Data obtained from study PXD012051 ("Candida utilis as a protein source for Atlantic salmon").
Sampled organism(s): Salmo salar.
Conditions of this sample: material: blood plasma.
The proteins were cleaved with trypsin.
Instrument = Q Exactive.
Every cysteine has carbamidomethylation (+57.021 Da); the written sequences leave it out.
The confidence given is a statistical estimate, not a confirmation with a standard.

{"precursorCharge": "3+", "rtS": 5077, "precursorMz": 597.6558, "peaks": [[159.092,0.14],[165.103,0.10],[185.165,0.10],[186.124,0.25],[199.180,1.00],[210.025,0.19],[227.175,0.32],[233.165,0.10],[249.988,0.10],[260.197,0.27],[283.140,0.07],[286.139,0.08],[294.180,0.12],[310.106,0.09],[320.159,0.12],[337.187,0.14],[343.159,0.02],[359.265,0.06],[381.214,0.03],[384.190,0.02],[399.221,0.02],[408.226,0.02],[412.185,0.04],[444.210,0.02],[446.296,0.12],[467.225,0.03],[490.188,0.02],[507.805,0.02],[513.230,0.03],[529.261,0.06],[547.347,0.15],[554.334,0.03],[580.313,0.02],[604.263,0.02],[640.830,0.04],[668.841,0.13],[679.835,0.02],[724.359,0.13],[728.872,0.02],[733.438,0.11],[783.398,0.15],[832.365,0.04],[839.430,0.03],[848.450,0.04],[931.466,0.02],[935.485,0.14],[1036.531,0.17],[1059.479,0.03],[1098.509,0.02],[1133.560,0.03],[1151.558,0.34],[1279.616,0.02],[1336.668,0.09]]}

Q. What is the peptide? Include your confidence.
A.
- IIVEGKDTSDWTSVLK | 99%

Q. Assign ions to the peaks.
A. 260.197 [y2], 359.265 [y3], 446.296 [y4], 547.347 [y5], 848.450 [y7], 935.485 [y8], 1036.531 [y9], 1151.558 [y10], 1336.668 [y12], 668.841 [y12^2], 839.430 [y15^2], 227.175 [b2], 724.359 [y13-H2O^2], 199.180 [a2], 186.124 [int(GK)], 286.139 [int(VEG)], 399.221 [int(IVEG)], 159.092 [imm. W]

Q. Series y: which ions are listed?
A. y2, y3, y4, y5, y7, y8, y9, y10, y12 and y15.

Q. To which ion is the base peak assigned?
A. It is a2 at m/z 199.180: the first 2 residues (II), charge 1+, minus CO.